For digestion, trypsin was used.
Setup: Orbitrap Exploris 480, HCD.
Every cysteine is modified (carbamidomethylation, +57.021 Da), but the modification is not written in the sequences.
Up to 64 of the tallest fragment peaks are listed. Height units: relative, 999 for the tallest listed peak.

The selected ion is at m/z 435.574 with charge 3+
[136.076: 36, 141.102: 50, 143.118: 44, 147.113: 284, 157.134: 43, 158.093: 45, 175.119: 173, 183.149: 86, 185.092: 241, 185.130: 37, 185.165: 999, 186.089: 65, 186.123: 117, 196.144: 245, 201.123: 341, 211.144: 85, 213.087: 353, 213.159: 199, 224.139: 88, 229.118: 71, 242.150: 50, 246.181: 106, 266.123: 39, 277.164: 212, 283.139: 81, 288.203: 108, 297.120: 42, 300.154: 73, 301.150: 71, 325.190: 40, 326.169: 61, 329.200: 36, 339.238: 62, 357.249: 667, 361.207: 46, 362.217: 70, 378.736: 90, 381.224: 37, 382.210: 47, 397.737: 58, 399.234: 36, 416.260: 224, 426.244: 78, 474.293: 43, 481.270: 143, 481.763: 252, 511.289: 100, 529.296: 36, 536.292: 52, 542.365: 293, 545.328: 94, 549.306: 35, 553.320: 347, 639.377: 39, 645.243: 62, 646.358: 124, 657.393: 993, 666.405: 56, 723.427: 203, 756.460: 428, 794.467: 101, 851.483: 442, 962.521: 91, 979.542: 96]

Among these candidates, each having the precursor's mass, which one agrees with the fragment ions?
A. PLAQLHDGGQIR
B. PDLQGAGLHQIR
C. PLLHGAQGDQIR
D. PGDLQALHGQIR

Candidate B: PDLQGAGLHQIR. Matching the b and y ions to the spectrum gives 4 for A, 15 for B, 4 for C and 7 for D.

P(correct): 99%
Peak labels:
y1-NH3+: 158.093
y1+: 175.119
a2+: 185.092
internal-GAG: 186.089
b2+: 213.087
internal-AGL: 242.150
y4++: 277.164
y2+: 288.203
y5-NH3++: 325.190
b3+: 326.169
y6++: 362.217
y7++: 397.737
y3-NH3+: 399.234
y3+: 416.260
y8++: 426.244
y9-NH3++: 481.763
y4-NH3+: 536.292
y4+: 553.320
y5+: 666.405
y6+: 723.427
y7+: 794.467
y8+: 851.483
y9-NH3+: 962.521
y9+: 979.542